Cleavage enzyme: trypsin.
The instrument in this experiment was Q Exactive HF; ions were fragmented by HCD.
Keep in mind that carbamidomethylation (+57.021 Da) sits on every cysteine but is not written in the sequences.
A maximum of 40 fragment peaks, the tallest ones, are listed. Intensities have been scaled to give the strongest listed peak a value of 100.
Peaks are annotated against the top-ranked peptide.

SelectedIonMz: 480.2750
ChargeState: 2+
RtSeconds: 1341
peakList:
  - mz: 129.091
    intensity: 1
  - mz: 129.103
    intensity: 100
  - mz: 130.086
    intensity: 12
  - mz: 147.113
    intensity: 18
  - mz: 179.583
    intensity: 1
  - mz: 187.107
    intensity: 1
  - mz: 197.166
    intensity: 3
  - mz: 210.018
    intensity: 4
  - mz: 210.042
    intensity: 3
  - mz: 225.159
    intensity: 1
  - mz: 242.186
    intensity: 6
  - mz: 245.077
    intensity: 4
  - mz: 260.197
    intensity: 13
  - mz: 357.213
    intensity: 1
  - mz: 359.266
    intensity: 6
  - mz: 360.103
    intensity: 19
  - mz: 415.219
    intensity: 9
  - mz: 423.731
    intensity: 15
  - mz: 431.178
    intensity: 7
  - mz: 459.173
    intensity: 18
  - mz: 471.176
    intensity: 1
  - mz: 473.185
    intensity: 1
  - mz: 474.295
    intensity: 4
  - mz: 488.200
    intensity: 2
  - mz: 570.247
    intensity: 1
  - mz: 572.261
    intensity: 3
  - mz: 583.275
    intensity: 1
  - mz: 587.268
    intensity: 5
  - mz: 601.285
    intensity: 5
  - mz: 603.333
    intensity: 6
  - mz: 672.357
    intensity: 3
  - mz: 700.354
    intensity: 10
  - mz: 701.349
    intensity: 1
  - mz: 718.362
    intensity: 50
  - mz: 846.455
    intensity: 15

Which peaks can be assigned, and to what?
y1 (147.113) | y2 (260.197) | y3 (359.266) | y4 (474.295) | y5 (603.333) | y6 (718.362) | y7 (846.455) | y7++ (423.731) | b2 (242.186) | b3 (357.213) | b5 (601.285) | b6 (700.354) | y1-H2O (129.103) | y1-NH3 (130.086) | y7-NH3++ (415.219) | b2-NH3 (225.159) | b5-H2O (583.275) | a6 (672.357) | internal DE (245.077) | internal DED (360.103) | internal DEDV (459.173) | internal KDED (488.200)

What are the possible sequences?
LKDEDVIK 99%